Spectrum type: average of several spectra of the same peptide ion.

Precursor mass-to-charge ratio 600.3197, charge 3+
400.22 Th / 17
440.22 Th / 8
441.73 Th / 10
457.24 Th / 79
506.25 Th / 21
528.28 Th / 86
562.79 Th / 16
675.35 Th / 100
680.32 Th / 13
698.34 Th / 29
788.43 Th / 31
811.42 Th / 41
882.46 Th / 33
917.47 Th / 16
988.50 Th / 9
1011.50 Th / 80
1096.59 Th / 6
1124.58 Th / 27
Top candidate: RPEVESLAELFAGPGAR
Match confidence: 99%
PTMs: none | Formula: C79H127N23O25 | Monoisotopic mass: 1797.9373 Da | Bond coverage: 8 of 16
Peak identities:
400.22 Th / 17 [y4]
440.22 Th / 8 [y5-NH3]
441.73 Th / 10 [b8++]
457.24 Th / 79 [y5]
506.25 Th / 21 [b9++]
528.28 Th / 86 [y6]
562.79 Th / 16 [b10++]
675.35 Th / 100 [y7]
680.32 Th / 13 [b6-H2O]
698.34 Th / 29 [b6]
788.43 Th / 31 [y8]
811.42 Th / 41 [b7]
882.46 Th / 33 [b8]
917.47 Th / 16 [y9]
988.50 Th / 9 [y10]
1011.50 Th / 80 [b9]
1096.59 Th / 6 [a10]
1124.58 Th / 27 [b10]

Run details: Sample source (organism): Zea mays. The method of fragmentation was CID.